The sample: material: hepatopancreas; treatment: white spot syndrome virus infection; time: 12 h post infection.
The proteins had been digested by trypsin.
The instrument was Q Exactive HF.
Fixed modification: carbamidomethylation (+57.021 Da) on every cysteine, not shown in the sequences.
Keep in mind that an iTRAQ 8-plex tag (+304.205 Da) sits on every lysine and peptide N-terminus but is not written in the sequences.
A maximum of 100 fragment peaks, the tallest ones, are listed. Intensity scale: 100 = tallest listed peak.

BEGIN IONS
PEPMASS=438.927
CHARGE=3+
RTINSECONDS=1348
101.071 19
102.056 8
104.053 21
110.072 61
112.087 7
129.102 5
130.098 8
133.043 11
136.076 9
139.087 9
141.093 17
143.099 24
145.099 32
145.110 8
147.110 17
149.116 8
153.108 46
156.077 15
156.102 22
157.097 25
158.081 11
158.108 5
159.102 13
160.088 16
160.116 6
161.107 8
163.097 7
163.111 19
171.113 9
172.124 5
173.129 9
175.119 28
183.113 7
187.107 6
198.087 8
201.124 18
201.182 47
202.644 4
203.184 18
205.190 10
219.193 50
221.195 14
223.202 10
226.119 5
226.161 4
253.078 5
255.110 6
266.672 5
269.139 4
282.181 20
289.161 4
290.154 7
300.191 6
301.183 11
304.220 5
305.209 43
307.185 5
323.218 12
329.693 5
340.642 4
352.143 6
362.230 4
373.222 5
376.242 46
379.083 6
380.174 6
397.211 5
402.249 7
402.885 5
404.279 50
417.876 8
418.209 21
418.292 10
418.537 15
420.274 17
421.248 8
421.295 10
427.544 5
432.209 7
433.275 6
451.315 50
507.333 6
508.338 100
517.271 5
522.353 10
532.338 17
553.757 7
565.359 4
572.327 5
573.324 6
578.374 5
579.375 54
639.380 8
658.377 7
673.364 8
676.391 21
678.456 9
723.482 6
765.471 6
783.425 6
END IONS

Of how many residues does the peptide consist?
The peptide is 7 residues long.

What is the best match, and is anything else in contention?
VQSGMGK (very likely, 90%)

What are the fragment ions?
y1 (451.32), y1^2+ (226.16), y2 (508.34), y3 (639.38), y5 (783.43), b1 (404.28), b2 (532.34), b4 (676.39), b4-H2O (658.38), immonium Q (101.07), immonium M (104.05), tag ion (305.21)